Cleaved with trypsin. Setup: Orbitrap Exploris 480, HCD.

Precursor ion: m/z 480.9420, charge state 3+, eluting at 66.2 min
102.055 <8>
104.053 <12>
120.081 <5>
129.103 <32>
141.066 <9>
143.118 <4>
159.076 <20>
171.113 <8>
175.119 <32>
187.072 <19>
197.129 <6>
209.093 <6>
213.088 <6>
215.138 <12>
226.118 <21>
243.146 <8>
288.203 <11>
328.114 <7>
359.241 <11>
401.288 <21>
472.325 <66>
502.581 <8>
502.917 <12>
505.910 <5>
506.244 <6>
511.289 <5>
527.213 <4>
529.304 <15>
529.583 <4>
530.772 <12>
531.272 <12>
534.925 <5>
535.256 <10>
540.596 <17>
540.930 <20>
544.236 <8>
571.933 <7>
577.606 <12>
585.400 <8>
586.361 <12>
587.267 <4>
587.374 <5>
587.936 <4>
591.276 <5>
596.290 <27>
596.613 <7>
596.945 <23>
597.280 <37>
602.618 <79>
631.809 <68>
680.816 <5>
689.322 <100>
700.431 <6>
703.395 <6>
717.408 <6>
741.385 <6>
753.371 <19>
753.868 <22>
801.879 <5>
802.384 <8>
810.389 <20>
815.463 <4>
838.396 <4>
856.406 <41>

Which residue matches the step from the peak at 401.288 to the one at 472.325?
Peak-to-peak difference 71.037; matches alanine (A), residue mass 71.037.

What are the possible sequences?
KLEASPDDIALLR
Certainty: 99%

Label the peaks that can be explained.
102.055 [immonium E]; 175.119 [y1]; 288.203 [y2]; 328.114 [internal-PDD]; 401.288 [y3]; 472.325 [y4]; 511.289 [b5-H2O]; 529.304 [b5]; 700.431 [y6]; 741.385 [b7]; 815.463 [y7]; 838.396 [b8-H2O]; 856.406 [b8]